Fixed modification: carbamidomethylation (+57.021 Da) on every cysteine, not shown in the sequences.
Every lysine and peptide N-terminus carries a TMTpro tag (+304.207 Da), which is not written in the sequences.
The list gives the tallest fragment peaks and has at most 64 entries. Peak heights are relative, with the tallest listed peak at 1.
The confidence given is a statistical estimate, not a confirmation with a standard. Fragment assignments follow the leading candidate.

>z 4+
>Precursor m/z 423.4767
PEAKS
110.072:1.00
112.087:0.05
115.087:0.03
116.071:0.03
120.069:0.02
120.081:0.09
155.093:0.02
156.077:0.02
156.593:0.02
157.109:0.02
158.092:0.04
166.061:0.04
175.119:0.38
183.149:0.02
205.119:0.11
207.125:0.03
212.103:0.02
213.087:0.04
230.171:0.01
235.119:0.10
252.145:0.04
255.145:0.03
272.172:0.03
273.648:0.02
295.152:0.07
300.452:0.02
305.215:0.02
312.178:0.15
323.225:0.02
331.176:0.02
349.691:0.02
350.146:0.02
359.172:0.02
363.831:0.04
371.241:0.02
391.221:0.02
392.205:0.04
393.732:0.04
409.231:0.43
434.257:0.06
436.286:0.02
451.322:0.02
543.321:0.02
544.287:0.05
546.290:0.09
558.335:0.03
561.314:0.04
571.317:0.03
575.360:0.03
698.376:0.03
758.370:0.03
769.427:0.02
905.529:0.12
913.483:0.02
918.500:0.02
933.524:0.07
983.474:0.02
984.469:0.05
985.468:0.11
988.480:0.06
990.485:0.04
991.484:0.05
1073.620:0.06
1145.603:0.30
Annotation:
175.119: y1 +R
312.178: y2 +H
156.593: y2++
409.231: y3 +P
205.119: y3++
546.290: y4 +H
273.648: y4++
758.370: y6 +PD
575.360: b3 +GGR
393.732: b6++ +PGG
933.524: b7 +F
1145.603: b9 +PD
157.109: y1-H2O
158.092: y1-NH3
295.152: y2-NH3
391.221: y3-H2O
392.205: y3-NH3
558.335: b3-NH3
769.427: b6-NH3
905.529: a7
207.125: internal-HP-CO
212.103: internal-PGG
213.087: internal-PD
235.119: internal-HP
350.146: internal-PDH
359.172: internal-PGGF
110.072: H immonium
112.087: R-NH3 immonium
120.081: F immonium
305.215: cleaved tag
First choice: GGRPGGFPDHPHR (confident, 99%)
Theoretical neutral mass: 1689.8773 Da; Matched intensity: 75%; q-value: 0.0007; Protein: Pirin (PIR, O00625); Measured neutral mass: 1689.878 Da

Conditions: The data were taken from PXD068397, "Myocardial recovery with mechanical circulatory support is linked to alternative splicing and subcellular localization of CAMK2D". The sample was prepared from Homo sapiens. enzyme=trypsin. The experiment used Q Exactive HF-X as its mass spectrometer. Peaks come from MaxQuant's processed lists, in which most multiply charged fragments are given as 1+.